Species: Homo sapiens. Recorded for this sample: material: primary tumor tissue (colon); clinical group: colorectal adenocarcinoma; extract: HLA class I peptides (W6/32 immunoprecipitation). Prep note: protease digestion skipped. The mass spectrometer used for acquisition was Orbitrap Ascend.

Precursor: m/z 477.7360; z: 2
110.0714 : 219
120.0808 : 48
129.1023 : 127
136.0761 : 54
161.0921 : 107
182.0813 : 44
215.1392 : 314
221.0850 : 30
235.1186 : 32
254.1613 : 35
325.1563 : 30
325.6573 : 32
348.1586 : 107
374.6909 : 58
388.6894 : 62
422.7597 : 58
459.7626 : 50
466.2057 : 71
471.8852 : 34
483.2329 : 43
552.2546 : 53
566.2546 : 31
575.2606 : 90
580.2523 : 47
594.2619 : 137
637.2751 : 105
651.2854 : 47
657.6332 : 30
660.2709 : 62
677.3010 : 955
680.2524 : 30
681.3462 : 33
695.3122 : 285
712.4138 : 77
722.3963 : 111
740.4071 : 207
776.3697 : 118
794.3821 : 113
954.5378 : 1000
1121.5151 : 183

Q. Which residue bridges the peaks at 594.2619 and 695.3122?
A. The gap is 101.0503, which matches threonine (T), residue mass 101.0477.

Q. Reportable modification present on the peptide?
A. No, none.

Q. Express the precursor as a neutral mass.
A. The calculation (m/z − 1.00728) × 2 returns 953.457 Da.

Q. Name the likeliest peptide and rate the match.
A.
#1 HAEQQTVAA, 99%

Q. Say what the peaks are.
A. y2 +AA at 161.0921; b4 at 466.2057; b5 +Q at 594.2619; b6 +T at 695.3122; b6²⁺ at 348.1586; b7 +V at 794.3821; b6-H2O at 677.3010; b7-H2O at 776.3697; b7-H2O²⁺ at 388.6894; immonium H at 110.0714

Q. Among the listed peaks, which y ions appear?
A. y2.